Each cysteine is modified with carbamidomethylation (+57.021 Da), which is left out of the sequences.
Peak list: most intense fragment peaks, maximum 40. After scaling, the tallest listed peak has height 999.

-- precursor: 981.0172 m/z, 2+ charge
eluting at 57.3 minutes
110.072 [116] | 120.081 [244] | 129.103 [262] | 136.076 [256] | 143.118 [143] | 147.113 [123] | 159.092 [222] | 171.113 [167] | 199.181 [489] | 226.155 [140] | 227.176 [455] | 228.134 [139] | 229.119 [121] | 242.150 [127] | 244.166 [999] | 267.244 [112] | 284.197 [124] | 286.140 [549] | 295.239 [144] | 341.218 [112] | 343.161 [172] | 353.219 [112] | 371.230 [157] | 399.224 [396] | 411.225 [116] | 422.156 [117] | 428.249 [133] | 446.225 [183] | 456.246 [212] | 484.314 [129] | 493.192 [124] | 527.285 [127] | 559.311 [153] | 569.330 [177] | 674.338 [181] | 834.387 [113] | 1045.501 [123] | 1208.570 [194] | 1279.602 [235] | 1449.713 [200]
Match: ILDGLGLAYEEIDISDPK
Probability correct: 0.90
Mods: none
Molecular formula: C88H141N19O31
Monoisotopic mass: 1960.0041 Da
Cleavages seen: 12 of 17
Annotation:
y2: 244.17
int. LDG: 286.14
a2: 199.18
b2: 227.18
b4: 399.22
y1-H2O: 129.10
Imm-Y: 136.08
y11: 1279.60
y13: 1449.71
y10: 1208.57
y4: 446.23
y6: 674.34
b6: 569.33
int. DGLG: 343.16
int. GL: 171.11
a4: 371.23
y5: 559.31
int. GL-CO: 143.12
y2-H2O: 226.16
int. GLG: 228.13
int. GLA: 242.15
int. LGL: 284.20
int. AYEE: 493.19
y1: 147.11
y9: 1045.50
int. LD: 229.12
int. YEE: 422.16
int. GLGL: 341.22

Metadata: Organism of origin: Macrostomum lignano. Recorded for this sample: strain: DV1; material: tail tissue; extract: deglycosylated. Proteins were digested with trypsin. MS instrument: Q Exactive | fragmentation: HCD.